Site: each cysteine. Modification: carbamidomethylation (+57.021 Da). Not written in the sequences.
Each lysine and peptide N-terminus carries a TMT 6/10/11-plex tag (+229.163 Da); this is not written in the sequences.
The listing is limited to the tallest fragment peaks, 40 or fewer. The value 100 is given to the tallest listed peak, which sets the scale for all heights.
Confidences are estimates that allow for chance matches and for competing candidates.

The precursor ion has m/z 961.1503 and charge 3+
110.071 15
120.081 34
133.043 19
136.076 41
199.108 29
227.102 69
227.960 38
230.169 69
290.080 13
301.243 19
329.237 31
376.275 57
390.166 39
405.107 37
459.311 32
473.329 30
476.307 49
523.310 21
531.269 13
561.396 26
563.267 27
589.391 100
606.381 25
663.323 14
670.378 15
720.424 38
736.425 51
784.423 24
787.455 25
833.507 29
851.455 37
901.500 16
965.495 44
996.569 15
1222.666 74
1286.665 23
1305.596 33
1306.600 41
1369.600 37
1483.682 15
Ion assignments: y1 = 376.275; y2 = 523.310; y3 = 670.378; y4 = 784.423; y8 = 1286.665; b1 = 329.237; b2 = 476.307; b3 = 589.391; b4 = 736.425; b5 = 851.455; b6 = 965.495; b9 = 1369.600; y2-CH4SO = 459.311; y3-CH4SO = 606.381; y4-CH4SO = 720.424; y5-CH4SO = 833.507; y6-CH4SO = 996.569; y8-CH4SO = 1222.666; b5-CH4SO = 787.455; b6-CH4SO = 901.500; b9-CH4SO = 1305.596; a1 = 301.243; a3 = 561.396; internal-PE-CO = 199.108; internal-PE = 227.102; internal-CE = 290.080; internal-PEY = 390.166; internal-CED = 405.107; imm F = 120.081; imm C(cam) = 133.043; imm Y = 136.076; intact tag = 230.169; b9-CH4SO 13C = 1306.600
Call: VFIM(+15.99)DNCEDLIPEYLNFM(+15.99)K, probability 0.99
Mods: oxidation on M4 and oxidation on M18 | Formula: C124[13C]8H203N25[15N]2O38S3 | Mass error: +4.8 ppm | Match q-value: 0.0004 | Protein's organism: Drosophila melanogaster | Order taken from the database: C7-D9, P12-L15

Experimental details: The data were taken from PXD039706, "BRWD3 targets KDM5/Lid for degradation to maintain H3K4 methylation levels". Taxon: Drosophila melanogaster. Experimental condition: material: embryos; time: 18-24 h after egg laying; extract: anti-HA immunoprecipitation; mixed conditions: BRWD3-HA IP and Oregon-R control IP, 3 replicates each. Protease: trypsin. MS2 spectra: HCD, acquired on Orbitrap Fusion.